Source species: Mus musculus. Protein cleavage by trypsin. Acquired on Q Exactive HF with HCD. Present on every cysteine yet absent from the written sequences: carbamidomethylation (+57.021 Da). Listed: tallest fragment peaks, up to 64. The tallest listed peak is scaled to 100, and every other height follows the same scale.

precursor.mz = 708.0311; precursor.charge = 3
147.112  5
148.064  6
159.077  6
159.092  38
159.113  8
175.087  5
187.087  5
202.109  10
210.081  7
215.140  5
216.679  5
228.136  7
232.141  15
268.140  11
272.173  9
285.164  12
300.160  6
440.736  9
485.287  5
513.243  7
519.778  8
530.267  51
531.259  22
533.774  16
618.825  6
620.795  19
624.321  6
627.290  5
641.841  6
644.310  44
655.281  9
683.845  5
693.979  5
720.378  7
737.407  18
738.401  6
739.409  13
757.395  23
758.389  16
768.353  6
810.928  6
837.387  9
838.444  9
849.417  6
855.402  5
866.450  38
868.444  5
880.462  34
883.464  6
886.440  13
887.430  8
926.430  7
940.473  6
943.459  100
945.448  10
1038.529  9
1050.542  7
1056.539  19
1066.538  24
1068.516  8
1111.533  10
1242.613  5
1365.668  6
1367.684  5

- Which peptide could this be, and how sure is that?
  QRPGQGLE[Methyl]WIGEINPSNGR - probable, 90%

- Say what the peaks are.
  imm W: 159.092
int. IN: 228.136
y2+: 232.141
b2-NH3+: 268.140
b2+: 285.164
b8++: 440.736
y5-NH3+: 513.243
y10-H2O++: 519.778
y5+: 530.267
b9++: 533.774
b11++: 618.825
b6+: 624.321
y6-NH3+: 627.290
y6+: 644.310
b7-NH3+: 720.378
b7+: 737.407
y7+: 757.395
b8+: 880.462
y8+: 886.440
y9-NH3+: 926.430
y9+: 943.459
y10-H2O+: 1038.529
y10+: 1056.539
b9+: 1066.538
y11+: 1242.613
b12+: 1365.668
y12-H2O+: 1367.684

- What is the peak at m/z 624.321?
  The annotation at m/z 624.321 is b6+, which stands for the first 6 residues (QRPGQG), charge 1+.